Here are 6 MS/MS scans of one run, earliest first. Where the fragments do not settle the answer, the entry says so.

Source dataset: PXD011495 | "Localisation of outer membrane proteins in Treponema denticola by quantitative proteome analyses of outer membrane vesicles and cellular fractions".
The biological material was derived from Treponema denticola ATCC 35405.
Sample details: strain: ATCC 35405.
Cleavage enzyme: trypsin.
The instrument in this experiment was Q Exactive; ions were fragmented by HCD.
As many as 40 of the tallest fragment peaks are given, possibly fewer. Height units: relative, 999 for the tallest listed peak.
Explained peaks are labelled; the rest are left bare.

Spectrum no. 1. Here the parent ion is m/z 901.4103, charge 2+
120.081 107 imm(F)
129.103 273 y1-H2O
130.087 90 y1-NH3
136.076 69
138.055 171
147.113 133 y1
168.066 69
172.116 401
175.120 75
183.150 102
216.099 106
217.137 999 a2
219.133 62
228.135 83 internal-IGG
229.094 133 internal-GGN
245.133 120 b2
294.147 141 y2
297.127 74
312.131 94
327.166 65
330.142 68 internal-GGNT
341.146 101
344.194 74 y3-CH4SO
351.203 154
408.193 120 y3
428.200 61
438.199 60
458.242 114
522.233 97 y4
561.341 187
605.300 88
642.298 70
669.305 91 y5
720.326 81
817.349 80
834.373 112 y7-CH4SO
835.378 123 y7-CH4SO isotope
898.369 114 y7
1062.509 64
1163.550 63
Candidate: MIGGNTTNLNDFNNM(ox)K picked at isotope +2
ID confidence: 0.90
Explained intensity: 54%; Source protein: Ribonucleoside-diphosphate reductase subunit beta (nrdB, Q73QV8); Residues whose order the peaks leave open: M1-I2, G3-L9, N10-D11

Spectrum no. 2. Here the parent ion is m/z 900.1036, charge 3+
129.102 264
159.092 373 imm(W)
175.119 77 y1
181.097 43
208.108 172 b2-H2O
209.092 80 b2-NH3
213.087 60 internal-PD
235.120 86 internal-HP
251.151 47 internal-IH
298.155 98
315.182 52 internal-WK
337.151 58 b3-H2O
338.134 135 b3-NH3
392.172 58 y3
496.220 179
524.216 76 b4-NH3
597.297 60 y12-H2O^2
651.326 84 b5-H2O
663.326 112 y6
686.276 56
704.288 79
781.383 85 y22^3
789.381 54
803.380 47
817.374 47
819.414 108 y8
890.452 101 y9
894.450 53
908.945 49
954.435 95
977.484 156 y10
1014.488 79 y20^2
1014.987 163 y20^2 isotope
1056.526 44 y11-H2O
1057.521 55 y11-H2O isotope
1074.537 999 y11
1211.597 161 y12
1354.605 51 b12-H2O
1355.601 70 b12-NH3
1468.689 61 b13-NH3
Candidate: QPEWKPDFGGTEIHPSAGVTAVGC(cam)R picked at isotope +2
ID confidence: 0.90
Explained intensity: 78%; Source protein: glutamate formimidoyltransferase (TDE_0296, Q73QZ7); Residues whose order the peaks leave open: Q1-E3, W4-K5, P6-I13, G18-V19, T20-V22, G23-C24

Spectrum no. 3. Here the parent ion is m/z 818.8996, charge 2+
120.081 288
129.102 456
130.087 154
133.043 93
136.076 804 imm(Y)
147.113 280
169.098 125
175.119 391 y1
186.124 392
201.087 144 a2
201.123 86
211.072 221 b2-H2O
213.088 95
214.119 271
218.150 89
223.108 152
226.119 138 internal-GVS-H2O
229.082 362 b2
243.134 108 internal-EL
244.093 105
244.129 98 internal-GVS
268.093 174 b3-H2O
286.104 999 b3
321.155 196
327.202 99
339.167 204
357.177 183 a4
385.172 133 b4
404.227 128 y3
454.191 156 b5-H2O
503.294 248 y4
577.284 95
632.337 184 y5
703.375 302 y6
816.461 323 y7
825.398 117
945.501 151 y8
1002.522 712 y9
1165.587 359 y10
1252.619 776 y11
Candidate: (ac)-ADGVSYGELAEVQTR
ID confidence: 0.75
Other contenders: something else (0.25)

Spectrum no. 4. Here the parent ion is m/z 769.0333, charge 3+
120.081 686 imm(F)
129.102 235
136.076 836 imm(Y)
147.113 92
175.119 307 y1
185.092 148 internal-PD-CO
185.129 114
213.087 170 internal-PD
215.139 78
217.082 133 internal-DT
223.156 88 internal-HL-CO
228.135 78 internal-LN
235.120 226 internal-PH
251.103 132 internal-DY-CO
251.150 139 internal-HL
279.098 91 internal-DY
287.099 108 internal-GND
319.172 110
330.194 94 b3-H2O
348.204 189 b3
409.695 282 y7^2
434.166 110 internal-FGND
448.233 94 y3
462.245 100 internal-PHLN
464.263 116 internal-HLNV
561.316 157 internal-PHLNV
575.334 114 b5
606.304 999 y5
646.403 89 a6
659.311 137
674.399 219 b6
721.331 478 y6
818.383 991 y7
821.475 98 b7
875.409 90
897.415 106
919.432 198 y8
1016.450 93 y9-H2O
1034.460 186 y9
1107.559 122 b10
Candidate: LPHLNVFGNDYDTPDGTC(cam)IR picked at isotope +1
ID confidence: 0.99
Explained intensity: 89%; Source protein: UDP-glucose 4-epimerase (galE, Q73LV9); Residues whose order the peaks leave open: L1-H3, L4-N5, G8-D10, G16-T17, C18-I19

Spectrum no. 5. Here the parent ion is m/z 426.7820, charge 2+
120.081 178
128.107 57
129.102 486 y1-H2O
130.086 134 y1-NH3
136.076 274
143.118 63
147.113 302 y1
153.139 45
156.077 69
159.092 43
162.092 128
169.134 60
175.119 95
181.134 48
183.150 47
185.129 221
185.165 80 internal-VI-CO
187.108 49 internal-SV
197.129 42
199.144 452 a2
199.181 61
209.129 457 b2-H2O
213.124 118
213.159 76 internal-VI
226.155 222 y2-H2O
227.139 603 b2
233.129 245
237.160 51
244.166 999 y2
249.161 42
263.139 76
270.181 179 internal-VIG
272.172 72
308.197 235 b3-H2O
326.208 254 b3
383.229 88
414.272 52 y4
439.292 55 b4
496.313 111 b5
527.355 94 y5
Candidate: (+26)-ISVIGIPK
ID confidence: 0.90
Explained intensity: 70%; Source protein: ATP-dependent 6-phosphofructokinase (pfk, Q73RM4); Residues whose order the peaks leave open: I1-S2

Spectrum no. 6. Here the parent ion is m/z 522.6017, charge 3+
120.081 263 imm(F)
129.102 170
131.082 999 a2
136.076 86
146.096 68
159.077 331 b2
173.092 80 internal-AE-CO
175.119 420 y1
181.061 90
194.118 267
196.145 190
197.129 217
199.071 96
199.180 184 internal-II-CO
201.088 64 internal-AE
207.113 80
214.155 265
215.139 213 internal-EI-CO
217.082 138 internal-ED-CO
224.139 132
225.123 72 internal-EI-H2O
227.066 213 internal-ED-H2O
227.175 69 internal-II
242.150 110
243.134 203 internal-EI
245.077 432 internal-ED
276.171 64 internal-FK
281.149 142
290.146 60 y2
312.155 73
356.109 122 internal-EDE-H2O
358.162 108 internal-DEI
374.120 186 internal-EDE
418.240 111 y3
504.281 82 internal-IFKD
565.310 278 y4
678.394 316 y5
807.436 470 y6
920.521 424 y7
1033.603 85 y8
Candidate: SAEDEIIEIFKDR picked at isotope +1
ID confidence: 0.99
Explained intensity: 75%; Source protein: MutL protein (TDE_1024, Q73NX8); Residues whose order the peaks leave open: S1-A2, E3-E5